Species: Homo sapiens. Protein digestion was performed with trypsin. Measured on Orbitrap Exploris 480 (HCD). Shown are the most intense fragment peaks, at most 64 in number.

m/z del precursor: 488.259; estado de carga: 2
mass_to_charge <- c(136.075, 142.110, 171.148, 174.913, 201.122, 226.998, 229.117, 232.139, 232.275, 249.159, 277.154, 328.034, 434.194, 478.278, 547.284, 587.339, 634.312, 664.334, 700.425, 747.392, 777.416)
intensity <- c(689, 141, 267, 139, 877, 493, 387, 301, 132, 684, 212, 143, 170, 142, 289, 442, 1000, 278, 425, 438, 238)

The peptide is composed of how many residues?
9 amino acid residues.

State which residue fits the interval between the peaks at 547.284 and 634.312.
Difference 87.028, in line with serine (S) (residue mass 87.032).

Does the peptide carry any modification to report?
None to report.

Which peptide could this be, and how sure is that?
#1 DLLSISDGR | 0.99

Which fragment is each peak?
{"232.14": "y2 +GR", "434.19": "y4 +SD", "547.28": "y5 +I", "634.31": "y6 +S", "747.39": "y7 +L", "229.12": "b2 +DL", "201.12": "a2"}

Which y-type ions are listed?
y2, y4, y5, y6 and y7.

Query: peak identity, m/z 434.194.
Ion y4 is the peak at m/z 434.194: the last 4 residues (SDGR), charge 1+.